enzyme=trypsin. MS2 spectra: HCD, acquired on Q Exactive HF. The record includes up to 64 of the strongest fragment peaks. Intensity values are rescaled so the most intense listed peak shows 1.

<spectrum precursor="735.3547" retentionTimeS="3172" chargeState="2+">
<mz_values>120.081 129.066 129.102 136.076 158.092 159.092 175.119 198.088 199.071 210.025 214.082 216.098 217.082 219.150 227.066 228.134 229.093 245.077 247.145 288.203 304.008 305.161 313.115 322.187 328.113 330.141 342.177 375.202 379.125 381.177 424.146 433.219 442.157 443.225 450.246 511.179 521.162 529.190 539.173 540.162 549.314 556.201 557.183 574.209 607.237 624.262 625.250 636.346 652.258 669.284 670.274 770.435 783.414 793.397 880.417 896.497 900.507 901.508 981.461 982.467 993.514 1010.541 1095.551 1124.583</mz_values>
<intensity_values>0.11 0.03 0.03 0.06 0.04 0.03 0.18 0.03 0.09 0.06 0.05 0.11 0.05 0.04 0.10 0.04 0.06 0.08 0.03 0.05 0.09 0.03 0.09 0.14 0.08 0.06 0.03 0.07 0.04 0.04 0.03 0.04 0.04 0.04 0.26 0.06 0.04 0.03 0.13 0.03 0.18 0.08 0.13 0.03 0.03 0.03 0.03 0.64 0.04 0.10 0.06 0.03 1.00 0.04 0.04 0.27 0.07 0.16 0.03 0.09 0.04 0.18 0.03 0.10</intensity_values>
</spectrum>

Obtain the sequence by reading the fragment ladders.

Precursor m/z = 735.3547, charge = 2+, neutral mass = 1468.695 Da.

Beginning at water plus a proton (19.018), read the y ions from the C-terminus:
y1 175.119: +156.101 = R
y2 322.187: +147.068 = F
y3 450.246: +128.059 = Q
y4 549.314: +99.068 = V
y5 636.346: +87.032 = S
y6 783.414: +147.068 = F
y7 896.497: +113.083 = L/I
y8 1010.541: +114.044 = N
y9 1124.583: +114.042 = N
Intact peptide (MH+) less the final y ion: 345.12 = unidentified residues

Start at 1.007 (a proton) and follow the b series from the N-terminus:
b2 245.077: +244.070 = a gap that could be D + E, or M(+15.99) + P
b? 574.209: +329.132 = unidentified residues

Between the cleavages of b 245.077 and y 1124.583, by the precursor mass: 101.05 = T

Putting the steps together: [244.070]TNNLFSVQFR. This is not a full sequence. Each L may be isoleucine.

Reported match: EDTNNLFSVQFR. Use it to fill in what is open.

244.070 = ED (calculated 244.070)
The peptide's calculated mass is 1468.695 Da.

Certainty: near certain
Identified fragments: y6 at 783.414, y5 at 636.346, y7 at 896.497, y3 at 450.246, y1 at 175.119, y8 at 1010.541, y4 at 549.314, y2 at 322.187, b5-NH3 at 557.183, TN internal at 216.098, imm. F at 120.081, y9 at 1124.583, b6-H2O at 669.284, b2-H2O at 227.066, b5-H2O at 556.201, b2 at 245.077, b3-H2O at 328.113, NLF internal at 375.202, b6-NH3 at 670.274, TNN internal at 330.141, NN internal at 229.093, a2 at 217.082, NL internal at 228.134, y8-NH3 at 993.514, TNNL internal at 443.225, y3-NH3 at 433.219, b4-H2O at 442.157, y1-NH3 at 158.092, b5 at 574.209, NNL internal at 342.177, y2-NH3 at 305.161, TN-H2O internal at 198.088